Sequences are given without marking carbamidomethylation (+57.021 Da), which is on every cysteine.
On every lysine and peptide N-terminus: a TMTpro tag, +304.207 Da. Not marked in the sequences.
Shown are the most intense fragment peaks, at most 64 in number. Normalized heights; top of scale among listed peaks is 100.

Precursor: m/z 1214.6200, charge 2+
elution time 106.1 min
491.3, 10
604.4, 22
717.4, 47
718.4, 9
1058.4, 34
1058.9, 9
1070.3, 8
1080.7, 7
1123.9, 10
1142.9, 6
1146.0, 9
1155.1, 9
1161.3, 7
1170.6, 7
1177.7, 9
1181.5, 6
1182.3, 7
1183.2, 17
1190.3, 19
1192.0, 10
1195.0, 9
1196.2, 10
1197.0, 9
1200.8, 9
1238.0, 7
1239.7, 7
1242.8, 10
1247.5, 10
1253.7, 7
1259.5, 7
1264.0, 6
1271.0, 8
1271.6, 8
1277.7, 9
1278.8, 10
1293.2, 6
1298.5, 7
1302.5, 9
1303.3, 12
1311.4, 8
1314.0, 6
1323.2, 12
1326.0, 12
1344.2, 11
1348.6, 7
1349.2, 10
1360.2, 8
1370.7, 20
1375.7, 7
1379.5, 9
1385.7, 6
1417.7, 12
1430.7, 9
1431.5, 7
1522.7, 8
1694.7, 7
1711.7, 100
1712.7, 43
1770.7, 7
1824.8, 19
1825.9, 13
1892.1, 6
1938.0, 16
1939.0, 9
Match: WLLPALQEDSGTYICTTR
How sure: 0.75
Labelled peaks:
491.3, 10 <b1>
604.4, 22 <b2>
717.4, 47 <b3>
718.4, 9 <b3 isotope>
1058.4, 34 <y9>
1058.9, 9 <?>
1070.3, 8 <?>
1080.7, 7 <?>
1123.9, 10 <?>
1142.9, 6 <?>
1146.0, 9 <?>
1155.1, 9 <?>
1161.3, 7 <?>
1170.6, 7 <?>
1177.7, 9 <?>
1181.5, 6 <?>
1182.3, 7 <?>
1183.2, 17 <?>
1190.3, 19 <?>
1192.0, 10 <?>
1195.0, 9 <?>
1196.2, 10 <?>
1197.0, 9 <?>
1200.8, 9 <?>
1238.0, 7 <?>
1239.7, 7 <?>
1242.8, 10 <?>
1247.5, 10 <?>
1253.7, 7 <?>
1259.5, 7 <?>
1264.0, 6 <?>
1271.0, 8 <?>
1271.6, 8 <?>
1277.7, 9 <?>
1278.8, 10 <?>
1293.2, 6 <?>
1298.5, 7 <?>
1302.5, 9 <y11>
1303.3, 12 <?>
1311.4, 8 <?>
1314.0, 6 <?>
1323.2, 12 <?>
1326.0, 12 <?>
1344.2, 11 <?>
1348.6, 7 <?>
1349.2, 10 <?>
1360.2, 8 <?>
1370.7, 20 <b9>
1375.7, 7 <?>
1379.5, 9 <?>
1385.7, 6 <?>
1417.7, 12 <?>
1430.7, 9 <y12>
1431.5, 7 <?>
1522.7, 8 <?>
1694.7, 7 <y15-NH3>
1711.7, 100 <y15>
1712.7, 43 <y15 isotope>
1770.7, 7 <?>
1824.8, 19 <y16>
1825.9, 13 <y16 isotope>
1892.1, 6 <b14>
1938.0, 16 <y17>
1939.0, 9 <y17 isotope>

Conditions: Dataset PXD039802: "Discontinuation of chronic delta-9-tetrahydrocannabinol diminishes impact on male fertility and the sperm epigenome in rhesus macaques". This sample is of Macaca mulatta origin. Adult male rhesus macaques consumed daily THC edibles with stepwise dose increases, then stopped THC; each animal served as its own control. Seminal fluid was sampled before THC, at moderate and heavy THC doses, and after discontinuation, and compared by TMT quantitative proteomics. Experimental condition: run type: fraction series; material: seminal fluid; mixed conditions: pre-THC, moderate THC, heavy THC and post-discontinuation samples plus pooled reference. The peptides result from digestion with trypsin. Recorded on Orbitrap Fusion. MS2 resolution: low (0.5 m/z tolerance).